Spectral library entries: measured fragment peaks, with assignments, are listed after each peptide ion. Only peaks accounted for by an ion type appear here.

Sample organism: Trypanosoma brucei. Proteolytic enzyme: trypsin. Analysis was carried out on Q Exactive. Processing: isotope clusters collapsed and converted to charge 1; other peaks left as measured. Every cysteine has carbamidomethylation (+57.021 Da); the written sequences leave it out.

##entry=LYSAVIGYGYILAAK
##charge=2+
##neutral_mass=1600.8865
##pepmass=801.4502
#m/z | RA | assignment
129.103 | 20.6 | y1-H2O
130.087 | 7.1 | y1-NH3
136.076 | 76.4 | imm(Y)
143.118 | 5.6 | internal AV-CO
147.113 | 14.4 | y1
159.077 | 11.2 | internal SA
171.113 | 6.6 | internal AV
185.165 | 9.3 | internal VI-CO
201.124 | 9.5 | y2-NH3
213.160 | 7.7 | internal VI
218.150 | 7.9 | y2
240.135 | 6.4 | internal SAV-H2O
249.160 | 53.9 | a2
258.145 | 22.9 | internal SAV
277.155 | 32.6 | b2
289.186 | 13.2 | y3
304.129 | 11.7 | internal YSA-H2O
322.141 | 5.6 | internal YSA
346.177 | 25.5 | b3-H2O
364.189 | 14.6 | b3
371.230 | 18.6 | internal SAVI
402.273 | 16.6 | y4
417.214 | 23.5 | b4-H2O
421.209 | 14.8 | internal YSAV
435.226 | 8.8 | b4
506.299 | 13.1 | a5
515.354 | 5.9 | y5
516.284 | 6.3 | b5-H2O
534.290 | 5.5 | b5
735.442 | 17.8 | y7
898.509 | 20.2 | y8
955.528 | 100.0 | y9
1068.613 | 75.1 | y10
1167.689 | 11.7 | y11
1325.737 | 21.4 | y13
Confidence in the match: 99%

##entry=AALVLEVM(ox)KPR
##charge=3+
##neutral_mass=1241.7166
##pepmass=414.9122
#m/z | RA | assignment
102.056 | 8.9 | imm(E)
115.087 | 50.5 | a2
143.082 | 28.0 | b2
158.093 | 6.1 | y1-NH3
175.119 | 38.0 | y1
255.145 | 5.4 | y2-NH3
256.167 | 7.5 | b3
272.172 | 20.5 | y2
342.204 | 11.9 | internal VLE
400.268 | 8.6 | y3
483.303 | 12.0 | y4-CH4SO
547.303 | 19.6 | y4
582.373 | 14.4 | y5-CH4SO
646.371 | 45.5 | y5
711.416 | 30.7 | y6-CH4SO
757.403 | 11.8 | y6-H2O
775.413 | 54.7 | y6
824.500 | 50.5 | y7-CH4SO
888.498 | 100.0 | y7
923.567 | 13.1 | y8-CH4SO
987.567 | 34.1 | y8
1100.653 | 9.1 | y9
Confidence in the match: 99%

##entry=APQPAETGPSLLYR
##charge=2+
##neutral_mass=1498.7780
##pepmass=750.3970
#m/z | RA | assignment
101.071 | 39.7 | imm(Q)
102.055 | 5.0 | imm(E)
136.076 | 10.6 | imm(Y)
141.103 | 10.7 | a2
169.097 | 11.1 | b2
175.119 | 13.0 | y1
279.145 | 4.8 | b3-H2O
297.155 | 6.7 | b3
298.141 | 3.1 | internal PAE
338.183 | 2.5 | y2
748.436 | 5.3 | y6
805.454 | 17.3 | y7
906.511 | 14.9 | y8
1035.551 | 8.0 | y9
1106.572 | 5.3 | y10
1185.612 | 1.7 | y11-H2O
1203.639 | 100.0 | y11
1313.688 | 19.0 | y12-H2O
1314.650 | 2.6 | y12-NH3
1331.675 | 4.8 | y12
Confidence in the match: 99%